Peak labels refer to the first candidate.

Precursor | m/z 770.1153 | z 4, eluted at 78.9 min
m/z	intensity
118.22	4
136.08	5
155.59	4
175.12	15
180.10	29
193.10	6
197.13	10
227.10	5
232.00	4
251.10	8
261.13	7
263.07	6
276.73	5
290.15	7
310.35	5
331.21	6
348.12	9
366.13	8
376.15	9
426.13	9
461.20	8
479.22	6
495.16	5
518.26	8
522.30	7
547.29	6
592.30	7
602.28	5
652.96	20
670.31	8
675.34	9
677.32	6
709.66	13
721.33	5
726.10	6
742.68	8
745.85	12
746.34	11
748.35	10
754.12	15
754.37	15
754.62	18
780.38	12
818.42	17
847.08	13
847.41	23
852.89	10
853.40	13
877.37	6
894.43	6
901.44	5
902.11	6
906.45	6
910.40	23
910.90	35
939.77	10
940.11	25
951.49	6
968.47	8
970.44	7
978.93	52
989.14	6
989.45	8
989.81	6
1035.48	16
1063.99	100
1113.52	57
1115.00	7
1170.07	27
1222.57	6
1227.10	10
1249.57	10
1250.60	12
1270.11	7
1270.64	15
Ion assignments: {"y18 2+": 1063.99, "y19 2+": 1113.52, "y16 2+": 978.93, "y15 2+ 13C": 910.90, "y20 2+": 1170.07, "y24 3+ 13C": 940.11, "y22 3+ 13C": 847.41, "y15 2+": 910.40, "y16 3+": 652.96, "precursor-CH4SO 4+ 13C2": 754.62, "y17 2+": 1035.48, "precursor-CH4SO 4+": 754.12, "y1": 175.12, "precursor-CH4SO 4+ 13C": 754.37, "y22 3+": 847.08, "y18 3+": 709.66, "y12 2+": 745.85, "y20 3+": 780.38, "y14 2+": 852.89, "y6": 748.35, "b2-CH4SO": 197.13, "y24 3+": 939.77, "M(ox)DY internal": 426.13, "b3": 376.15, "b6-CH4SO": 675.34, "DYS-H2O internal": 348.12, "y4": 518.26, "y19 3+": 742.68, "DYS internal": 366.13, "YS internal": 251.10, "b2": 261.13, "y2": 290.15, "y22 2+": 1270.11, "DYSL internal": 479.22, "M(ox)D internal": 263.07, "b8": 951.49, "y23 3+": 901.44, "b6-H2O": 721.33, "imm(Y)": 136.08}
Peptide call: IM(ox)DYSLLVGIHDVDRAEQEETEVEDR
ID confidence: 0.99
Other candidates: none close
Modifications: oxidation on M2
Theoretical neutral mass: 3076.4295 Da
Precursor error: +0.8 ppm
Matched intensity: 70%
Bonds covered: 15 of 25
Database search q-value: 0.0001
Protein: Phosphatidylinositol 5-phosphate 4-kinase type-2 beta (Pip4k2b, O88377)
Taxon: Rattus norvegicus

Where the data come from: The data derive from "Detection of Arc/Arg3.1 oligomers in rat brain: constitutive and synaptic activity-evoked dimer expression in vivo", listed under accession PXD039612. The specimen is from Rattus norvegicus. Protease for the digest: trypsin. MS2 spectra: HCD, acquired on Orbitrap Exploris 480.